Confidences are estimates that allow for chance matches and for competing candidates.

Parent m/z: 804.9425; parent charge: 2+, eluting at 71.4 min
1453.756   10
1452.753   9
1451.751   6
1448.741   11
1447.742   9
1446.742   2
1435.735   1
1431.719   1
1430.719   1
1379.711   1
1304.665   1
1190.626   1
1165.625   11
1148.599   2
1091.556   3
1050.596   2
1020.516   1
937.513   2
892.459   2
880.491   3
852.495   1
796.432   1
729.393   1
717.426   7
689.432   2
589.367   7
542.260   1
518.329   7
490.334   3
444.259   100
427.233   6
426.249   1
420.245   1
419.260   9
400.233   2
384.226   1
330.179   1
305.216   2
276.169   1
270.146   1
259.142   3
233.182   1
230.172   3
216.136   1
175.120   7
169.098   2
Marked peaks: 169.098 = internal PA | 175.120 = y1 | 259.142 = y2-NH3 | 270.146 = internal PAT | 276.169 = y2 | 305.216 = whole tag | 330.179 = y3-NH3 | 419.260 = b1 | 426.249 = y4-H2O | 427.233 = y4-NH3 | 444.259 = y4 | 490.334 = a2 | 518.329 = b2 | 542.260 = y5-NH3 | 589.367 = b3 | 689.432 = a4 | 717.426 = b4 | 729.393 = y7 | 796.432 = prec-NH3^2+ | 852.495 = a5 | 880.491 = b5 | 892.459 = y8 | 937.513 = b6 | 1020.516 = y9 | 1050.596 = b7 | 1091.556 = y10 | 1148.599 = b8-NH3 | 1165.625 = b8 | 1190.626 = y11
Candidates, best first:
1. [TMTpro]-NVAQYGLDPATR	high
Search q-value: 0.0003
From protein: [F-actin]-monooxygenase MICAL1 (Mical1, Q8VDP3)
Taxon: Mus musculus
Observed mass: 1607.870 Da
Residues whose order the peaks leave open: P9-A10

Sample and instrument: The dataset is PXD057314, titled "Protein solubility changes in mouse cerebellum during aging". Sample source (organism): Mus musculus. Sample conditions: run type: fraction series; material: cerebellum; fraction: 64. Digestion: trypsin. Instrument: Orbitrap Exploris 480, HCD.